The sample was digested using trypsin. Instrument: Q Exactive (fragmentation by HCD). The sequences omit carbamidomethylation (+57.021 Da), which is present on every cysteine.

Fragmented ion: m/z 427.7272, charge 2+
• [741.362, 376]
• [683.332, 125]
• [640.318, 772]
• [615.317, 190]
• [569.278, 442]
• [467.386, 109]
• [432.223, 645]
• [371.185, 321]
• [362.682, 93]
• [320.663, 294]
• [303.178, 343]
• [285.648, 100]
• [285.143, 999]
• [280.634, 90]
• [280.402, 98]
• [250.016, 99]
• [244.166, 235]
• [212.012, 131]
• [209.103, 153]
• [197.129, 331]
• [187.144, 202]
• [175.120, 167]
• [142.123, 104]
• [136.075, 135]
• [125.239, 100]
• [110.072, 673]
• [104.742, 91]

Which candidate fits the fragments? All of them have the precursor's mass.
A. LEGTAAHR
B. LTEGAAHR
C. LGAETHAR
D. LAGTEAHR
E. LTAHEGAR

E. In terms of matched b and y ions, the counts are 3 for A, 5 for B, 3 for C, 3 for D and 9 for E.

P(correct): 99%
Fragment ions:
175.120	y1
303.178	y3
432.223	y4
569.278	y5
285.143	y5++
640.318	y6
320.663	y6++
741.362	y7
371.185	y7++
197.129	b2-H2O
187.144	a2
209.103	internal-AH
110.072	Imm-H